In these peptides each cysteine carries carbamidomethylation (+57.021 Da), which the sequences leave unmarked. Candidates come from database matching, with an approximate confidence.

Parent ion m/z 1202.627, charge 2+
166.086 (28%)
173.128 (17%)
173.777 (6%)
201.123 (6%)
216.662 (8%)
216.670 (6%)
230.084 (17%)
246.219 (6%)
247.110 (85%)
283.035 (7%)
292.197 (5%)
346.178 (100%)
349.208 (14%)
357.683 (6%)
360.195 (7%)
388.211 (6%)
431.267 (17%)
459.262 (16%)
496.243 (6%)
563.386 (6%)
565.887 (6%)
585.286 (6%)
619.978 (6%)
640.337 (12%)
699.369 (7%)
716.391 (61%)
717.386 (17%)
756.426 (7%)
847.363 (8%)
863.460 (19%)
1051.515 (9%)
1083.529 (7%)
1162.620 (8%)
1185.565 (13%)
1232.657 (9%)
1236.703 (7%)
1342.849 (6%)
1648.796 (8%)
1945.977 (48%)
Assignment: VM[Oxidation]VIPSLSEAEAANLFPNGVTTK, fairly high
Modifications: oxidation on M2; Monoisotopic mass: 2403.2356 Da; Matched intensity: 66%; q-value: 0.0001; Protein's organism: Sparus aurata; Neutral mass: 2403.239 Da
What each peak is:
173.128: SL-CO internal
201.123: SL internal
247.110: b2
346.178: b3
349.208: y3
360.195: M[Oxidation]VI internal
431.267: a4
459.262: b4
585.286: PSLSEA internal
699.369: y7-NH3
716.391: y7
756.426: b7
863.460: y8
1232.657: y12
1945.977: y19

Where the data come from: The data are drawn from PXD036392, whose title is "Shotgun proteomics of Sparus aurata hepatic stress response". Sampled organism(s): Sparus aurata. Experimental condition: material: liver; trial: hypoxia; time: 48 h. The digesting enzyme was trypsin. Spectrometer: Q Exactive.